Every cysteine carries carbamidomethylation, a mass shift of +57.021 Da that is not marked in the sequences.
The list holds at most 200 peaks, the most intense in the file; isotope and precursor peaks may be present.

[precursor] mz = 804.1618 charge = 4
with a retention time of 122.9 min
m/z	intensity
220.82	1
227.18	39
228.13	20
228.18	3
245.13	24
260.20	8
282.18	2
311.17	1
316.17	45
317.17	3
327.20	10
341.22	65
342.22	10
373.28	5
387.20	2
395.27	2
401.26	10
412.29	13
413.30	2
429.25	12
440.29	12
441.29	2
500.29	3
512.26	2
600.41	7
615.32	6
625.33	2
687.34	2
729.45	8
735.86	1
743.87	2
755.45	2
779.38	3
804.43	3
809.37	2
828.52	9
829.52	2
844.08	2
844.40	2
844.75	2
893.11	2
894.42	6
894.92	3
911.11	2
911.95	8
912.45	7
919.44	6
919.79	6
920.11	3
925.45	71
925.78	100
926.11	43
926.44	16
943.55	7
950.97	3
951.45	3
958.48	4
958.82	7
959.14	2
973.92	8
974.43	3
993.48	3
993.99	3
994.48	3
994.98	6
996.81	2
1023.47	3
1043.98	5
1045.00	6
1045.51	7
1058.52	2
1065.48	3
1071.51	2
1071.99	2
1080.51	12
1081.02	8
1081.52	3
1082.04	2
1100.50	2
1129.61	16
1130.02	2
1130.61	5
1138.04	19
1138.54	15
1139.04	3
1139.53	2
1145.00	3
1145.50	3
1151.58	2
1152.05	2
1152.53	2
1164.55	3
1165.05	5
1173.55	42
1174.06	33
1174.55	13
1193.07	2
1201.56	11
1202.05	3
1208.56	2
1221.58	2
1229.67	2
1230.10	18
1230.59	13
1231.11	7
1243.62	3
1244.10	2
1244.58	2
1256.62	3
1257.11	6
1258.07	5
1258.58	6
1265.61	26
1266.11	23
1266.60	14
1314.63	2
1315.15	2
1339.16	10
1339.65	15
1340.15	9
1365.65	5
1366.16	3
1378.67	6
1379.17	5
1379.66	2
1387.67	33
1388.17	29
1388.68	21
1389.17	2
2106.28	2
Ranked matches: no peptide assigned
Neutral mass: 3212.618 Da

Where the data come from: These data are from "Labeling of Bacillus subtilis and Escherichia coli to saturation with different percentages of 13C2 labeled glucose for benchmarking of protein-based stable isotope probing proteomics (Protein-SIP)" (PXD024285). Organisms in this study: Escherichia coli and Bacillus subtilis subsp. subtilis 6051-HGW. The digestion used trypsin. The instrument in this experiment was Q Exactive Plus; ions were fragmented by HCD.